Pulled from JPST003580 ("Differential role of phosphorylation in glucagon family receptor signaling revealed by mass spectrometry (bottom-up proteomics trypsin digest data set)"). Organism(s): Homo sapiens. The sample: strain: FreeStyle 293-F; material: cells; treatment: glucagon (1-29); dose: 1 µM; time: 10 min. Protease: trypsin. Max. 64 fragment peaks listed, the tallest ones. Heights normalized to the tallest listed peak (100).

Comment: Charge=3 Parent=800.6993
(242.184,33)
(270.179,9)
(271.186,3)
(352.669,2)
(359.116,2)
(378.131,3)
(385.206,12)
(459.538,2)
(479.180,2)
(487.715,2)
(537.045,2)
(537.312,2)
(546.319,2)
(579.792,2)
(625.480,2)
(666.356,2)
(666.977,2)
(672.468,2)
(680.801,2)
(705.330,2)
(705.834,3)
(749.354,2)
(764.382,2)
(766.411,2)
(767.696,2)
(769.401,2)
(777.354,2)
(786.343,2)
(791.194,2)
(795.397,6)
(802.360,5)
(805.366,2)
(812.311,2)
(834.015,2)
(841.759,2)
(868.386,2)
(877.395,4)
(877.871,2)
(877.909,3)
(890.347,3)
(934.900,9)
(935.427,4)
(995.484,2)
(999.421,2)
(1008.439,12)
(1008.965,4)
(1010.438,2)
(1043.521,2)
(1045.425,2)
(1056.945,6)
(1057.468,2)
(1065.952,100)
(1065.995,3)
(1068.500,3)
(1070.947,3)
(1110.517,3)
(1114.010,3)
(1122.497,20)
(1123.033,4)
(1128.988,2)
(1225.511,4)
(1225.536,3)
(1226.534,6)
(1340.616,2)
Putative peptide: (cam)-VIDFDENTALDDAEEESFRK [80%]; anything else [20%]
Precursor neutral mass: 2399.076 Da
Matched peaks:
m/z 1065.952: y18^2+
m/z 242.184: a2
m/z 1122.497: y19^2+
m/z 1008.439: y17^2+
m/z 385.206: b3
m/z 934.900: y16^2+
m/z 270.179: b2
m/z 795.397: y6
m/z 1056.945: y18-H2O^2+
m/z 877.395: y15^2+
m/z 378.131: internal DFD
m/z 1110.517: y9
m/z 1225.536: y10
m/z 705.834: y12^2+ M+1
m/z 666.356: y5
m/z 995.484: y8
m/z 705.330: y12^2+
m/z 537.312: y4
m/z 868.386: y15-H2O^2+
m/z 359.116: internal DEN
m/z 999.421: y17-H2O^2+